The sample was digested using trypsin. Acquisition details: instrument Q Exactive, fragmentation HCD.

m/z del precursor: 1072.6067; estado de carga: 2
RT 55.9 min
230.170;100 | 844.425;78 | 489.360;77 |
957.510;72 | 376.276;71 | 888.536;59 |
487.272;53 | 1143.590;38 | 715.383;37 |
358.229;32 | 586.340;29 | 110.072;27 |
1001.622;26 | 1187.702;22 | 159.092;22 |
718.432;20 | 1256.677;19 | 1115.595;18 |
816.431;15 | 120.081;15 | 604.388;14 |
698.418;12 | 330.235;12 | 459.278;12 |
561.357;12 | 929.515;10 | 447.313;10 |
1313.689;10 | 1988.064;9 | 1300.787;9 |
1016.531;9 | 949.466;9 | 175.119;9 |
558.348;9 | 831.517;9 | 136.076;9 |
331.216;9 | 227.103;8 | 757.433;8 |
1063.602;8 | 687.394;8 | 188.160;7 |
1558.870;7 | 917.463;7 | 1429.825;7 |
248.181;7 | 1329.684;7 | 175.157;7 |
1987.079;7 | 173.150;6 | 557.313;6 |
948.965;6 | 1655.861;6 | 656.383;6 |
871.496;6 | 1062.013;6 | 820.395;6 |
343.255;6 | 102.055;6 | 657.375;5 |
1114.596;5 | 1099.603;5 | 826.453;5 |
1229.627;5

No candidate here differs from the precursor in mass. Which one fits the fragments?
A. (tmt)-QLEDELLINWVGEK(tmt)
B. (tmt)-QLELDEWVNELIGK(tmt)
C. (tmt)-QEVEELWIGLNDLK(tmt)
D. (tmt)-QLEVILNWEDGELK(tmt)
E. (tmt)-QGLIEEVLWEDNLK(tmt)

Candidate C: (tmt)-QEVEELWIGLNDLK(tmt). Matched b and y ions stand at 8 for A, 6 for B, 21 for C, 4 for D and 5 for E.

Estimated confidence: 99%
Explained peaks:
y1	376.28
y2	489.36
y3	604.39
y4	718.43
y5	831.52
y6	888.54
y7	1001.62
y8	1187.70
y9	1300.79
y10	1429.83
y11	1558.87
b1	358.23
b2	487.27
b3	586.34
b4	715.38
b5	844.43
b6	957.51
b7	1143.59
b8	1256.68
b9	1313.69
b12	1655.86
a1	330.24
a2	459.28
a3	558.35
a5	816.43
a6	929.52
a7	1115.60
precursor-H2O++	1063.60
imm(E)	102.06
imm(W)	159.09
whole tag	230.17